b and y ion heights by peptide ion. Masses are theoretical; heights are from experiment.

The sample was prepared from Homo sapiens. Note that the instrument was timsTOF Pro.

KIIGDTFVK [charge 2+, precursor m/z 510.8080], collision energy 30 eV
242.186 383 b(2)
246.181 459 y(2)
355.270 371 b(3)
393.250 320 y(3)
412.292 346 b(4)
494.297 597 y(4)
527.319 308 b(5)
609.324 163 y(5)
628.366 239 b(6)
666.346 792 y(6)
775.435 258 b(7)
779.430 999 y(7)
874.503 333 b(8)
892.514 245 y(8)

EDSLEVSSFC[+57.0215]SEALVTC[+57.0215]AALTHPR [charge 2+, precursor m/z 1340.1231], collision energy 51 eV
272.172 985 y(2)
409.231 999 y(3)
510.278 378 y(4)
574.235 837 b(5)
673.304 270 b(6)
694.399 675 y(6)
765.437 364 y(7)
925.467 135 y(8)
994.436 162 b(9)
1026.515 472 y(9)
1370.542 135 b(12)
1653.731 135 b(15)

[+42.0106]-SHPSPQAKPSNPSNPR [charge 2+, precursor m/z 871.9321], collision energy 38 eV
267.109 248 b(2)
272.172 165 y(2)
364.162 90 b(3)
451.194 714 b(4)
570.299 999 y(5)
676.305 285 b(6)
684.342 270 y(6)
747.342 353 b(7)
771.374 473 y(7)
868.427 390 y(8)
875.437 315 b(8)
996.522 293 y(9)
1173.565 518 b(11)
1195.618 383 y(11)
1292.671 83 y(12)
1471.692 263 b(14)
1476.755 83 y(14)

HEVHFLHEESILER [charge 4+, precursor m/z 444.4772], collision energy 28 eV
252.122 284 b(4)²⁺
267.109 444 b(2)
304.162 487 y(2)
325.656 153 b(5)²⁺
366.177 153 b(3)
382.198 169 b(6)²⁺
417.246 999 y(3)
450.727 280 b(7)²⁺
503.236 309 b(4)
515.249 192 b(8)²⁺
530.330 417 y(4)
563.299 156 y(9)²⁺
579.770 232 b(9)²⁺
617.362 453 y(5)
650.305 160 b(5)
746.404 101 y(6)
763.389 250 b(6)
875.447 153 y(7)
900.448 110 b(7)